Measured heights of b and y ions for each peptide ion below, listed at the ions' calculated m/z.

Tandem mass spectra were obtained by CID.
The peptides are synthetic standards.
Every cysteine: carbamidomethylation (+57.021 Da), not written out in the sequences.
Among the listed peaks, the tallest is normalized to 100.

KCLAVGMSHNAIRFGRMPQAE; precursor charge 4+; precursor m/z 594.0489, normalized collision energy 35
219.098 1 y2
237.131 1 b4 2+
286.665 1 b5 2+
289.133 2 b2
315.176 1 b6 2+
328.830 1 b9 3+
347.156 1 y3
364.519 1 y9 3+
366.844 1 b10 3+
380.696 1 b7 2+
402.213 1 y10 3+
402.217 1 b3
424.212 1 b8 2+
428.218 1 b12 3+
444.209 5 y4
468.224 1 y8 2+
473.254 4 b4
480.252 2 b13 3+
492.741 4 b9 2+
509.593 14 y13 3+
546.274 4 y9 2+
548.282 2 b15 3+
549.763 5 b10 2+
572.323 6 b5
575.249 3 y5
582.284 8 y15 3+
585.281 15 b11 2+
600.315 1 b16 3+
601.291 4 y16 3+
602.816 4 y10 2+
629.344 10 b6
638.335 20 y11 2+
657.993 18 y18 3+
695.688 78 y19 3+
719.033 10 b19 3+
719.874 7 b13 2+
731.350 2 y6
749.031 100 y20 3+
760.384 7 b7
763.886 41 y13 2+
788.372 2 y7
793.408 1 b14 2+
807.402 47 y14 2+
821.919 1 b15 2+
847.416 5 b8
872.922 5 y15 2+
901.433 61 y16 2+
935.440 2 y8
950.967 29 y17 2+
965.490 1 b17 2+
984.475 1 b9
986.486 33 y18 2+
1014.016 1 b18 2+
1043.028 1 y19 2+
1091.542 1 y9
1098.518 1 b10
1275.663 1 y11

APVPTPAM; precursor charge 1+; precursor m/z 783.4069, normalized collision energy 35
221.095 1 y2
268.166 2 b3
318.148 53 y3
365.218 1 b4
419.196 2 y4
466.266 14 b5
516.249 100 y5
563.319 1 b6
615.317 10 y6
634.356 9 b7
712.370 3 y7

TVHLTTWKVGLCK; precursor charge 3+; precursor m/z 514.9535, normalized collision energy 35
147.113 1 y1
201.123 4 b2
226.137 1 b4 2+
239.128 1 y4 2+
288.662 3 y5 2+
307.143 2 y2
327.184 1 b6 2+
338.182 6 b3
352.710 3 y6 2+
420.224 3 b7 2+
420.228 3 y3
445.749 2 y7 2+
451.266 3 b4
477.249 14 y4
484.272 5 b8 2+
496.273 8 y8 2+
533.806 2 b9 2+
546.797 8 y9 2+
552.314 1 b5
562.317 1 b10 2+
576.317 17 y5
603.339 24 y10 2+
618.859 1 b11 2+
653.362 2 b6
671.869 100 y11 2+
698.874 2 b12 2+
704.412 3 y6
721.403 1 y12 2+
839.441 4 b7
890.492 1 y7
967.536 1 b8
991.539 1 y8
1066.604 1 b9
1092.587 3 y9
1205.671 1 y10
1236.710 1 b11

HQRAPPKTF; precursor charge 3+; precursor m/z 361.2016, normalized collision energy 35
166.086 26 y1
211.617 9 b3 2+
247.135 11 b4 2+
266.125 4 b2
267.134 21 y2
295.662 8 b5 2+
330.689 4 y6 2+
344.188 13 b6 2+
395.229 1 y3
408.235 100 b7 2+
408.740 46 y7 2+
422.226 2 b3
458.759 31 b8 2+
472.769 13 y8 2+
492.282 3 y4
493.263 7 b4
589.334 5 y5
590.316 2 b5
660.372 1 y6
687.369 1 b6

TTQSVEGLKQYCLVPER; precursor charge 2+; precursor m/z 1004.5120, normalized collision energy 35
304.162 1 y2
331.161 1 b3
401.214 77 y3
418.193 2 b4
472.756 1 b9 2+
500.283 15 y4
517.262 1 b5
532.763 1 y8 2+
596.811 1 y9 2+
613.367 11 y5
618.317 1 b11 2+
646.304 3 b6
653.353 2 y10 2+
681.864 6 y11 2+
698.332 1 b12 2+
703.326 4 b7
746.385 7 y12 2+
773.397 32 y6
795.919 8 y13 2+
804.409 1 b14 2+
816.410 10 b8
839.435 23 y14 2+
903.464 18 y15 2+
917.456 2 b16 2+
936.461 55 y7
944.505 9 b9
953.988 11 y16 2+
1064.519 89 y8
1072.563 19 b10
1192.614 84 y9
1235.627 11 b11
1305.698 17 y10
1362.720 100 y11
1395.657 4 b12
1491.762 61 y12
1508.741 10 b13
1590.831 14 y13
1607.810 69 b14
1677.863 14 y14
1704.863 1 b15
1805.921 1 y15
1833.905 8 b16

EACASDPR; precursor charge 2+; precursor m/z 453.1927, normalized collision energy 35
175.119 6 y1
201.087 3 b2
272.172 100 y2
273.138 6 y5 2+
353.153 12 y6 2+
361.118 5 b3
387.199 22 y3
388.671 11 y7 2+
432.155 13 b4
474.231 25 y4
519.187 4 b5
545.268 19 y5
634.214 38 b6
705.298 5 y6
731.266 1 b7
776.336 2 y7

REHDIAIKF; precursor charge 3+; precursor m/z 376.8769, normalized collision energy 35
166.086 37 y1
204.136 1 y3 2+
212.109 24 b3 2+
239.655 1 y4 2+
269.622 100 b4 2+
286.151 9 b2
294.181 15 y2
296.197 4 y5 2+
326.164 68 b5 2+
353.710 7 y6 2+
361.683 49 b6 2+
407.265 15 y3
418.225 8 b7 2+
422.240 2 y7 2+
423.210 31 b3
478.302 83 y4
482.272 13 b8 2+
486.761 1 y8 2+
538.237 45 b4
591.386 20 y5
651.321 3 b5
706.413 7 y6
722.358 13 b6
835.442 20 b7
843.472 1 y7